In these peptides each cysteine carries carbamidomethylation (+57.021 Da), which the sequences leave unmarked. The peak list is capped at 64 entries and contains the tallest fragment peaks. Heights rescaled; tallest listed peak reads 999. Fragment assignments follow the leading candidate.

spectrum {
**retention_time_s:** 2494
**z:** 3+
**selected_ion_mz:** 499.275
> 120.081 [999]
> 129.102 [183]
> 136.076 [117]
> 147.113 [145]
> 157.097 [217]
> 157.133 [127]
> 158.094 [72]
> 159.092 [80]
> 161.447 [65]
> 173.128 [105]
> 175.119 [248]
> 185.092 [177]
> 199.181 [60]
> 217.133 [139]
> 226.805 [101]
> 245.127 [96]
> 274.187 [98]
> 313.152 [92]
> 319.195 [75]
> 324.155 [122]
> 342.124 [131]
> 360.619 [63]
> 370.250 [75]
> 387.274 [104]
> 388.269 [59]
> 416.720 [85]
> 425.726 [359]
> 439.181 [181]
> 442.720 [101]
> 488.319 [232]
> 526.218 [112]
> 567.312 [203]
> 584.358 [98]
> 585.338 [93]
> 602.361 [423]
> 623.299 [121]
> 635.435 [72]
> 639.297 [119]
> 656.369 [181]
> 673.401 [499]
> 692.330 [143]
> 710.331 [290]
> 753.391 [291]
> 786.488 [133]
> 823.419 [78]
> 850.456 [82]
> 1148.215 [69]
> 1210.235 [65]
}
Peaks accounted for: 175.119: y1 +R, 274.187: y2 +V, 387.274: y3 +L, 488.319: y4 +T, 602.361: y5 +N, 673.401: y6 +A, 786.488: y7 +L, 656.369: y12^2, 185.092: b2 +SP, 526.218: b5 +PED, 639.297: b6 +L, 710.331: b7 +A, 823.419: b8 +L, 158.094: y1-NH3, 370.250: y3-NH3, 584.358: y5-H2O, 585.338: y5-NH3, 692.330: b7-H2O, 157.097: a2, 324.155: int. PPE, 439.181: int. PPED, 623.299: int. PPEDLA
Proposed sequence: SPPEDLALANTLVR
Posterior probability: 99%
Mods: none
Formula: C65H110N18O22
Theoretical neutral mass: 1494.8042 Da
Protein: Salicylic acid-binding 2 (OLEA9_A038228, A0A8S0U4K2)
Residues: 166-179
Taxon: Olea europaea
Measured neutral mass: 1494.803 Da
Residues whose order the peaks leave open: S1-P2, P3-D5

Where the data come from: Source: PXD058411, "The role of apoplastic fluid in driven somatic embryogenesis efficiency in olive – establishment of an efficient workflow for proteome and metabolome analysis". The sample under study is from Olea europaea subsp. europaea. Experimental condition: strain: cultivar Galega vulgar, embryogenic line; material: conditioned culture medium (secretome). The proteins underwent trypsin digestion. Data were collected on Orbitrap Exploris 240.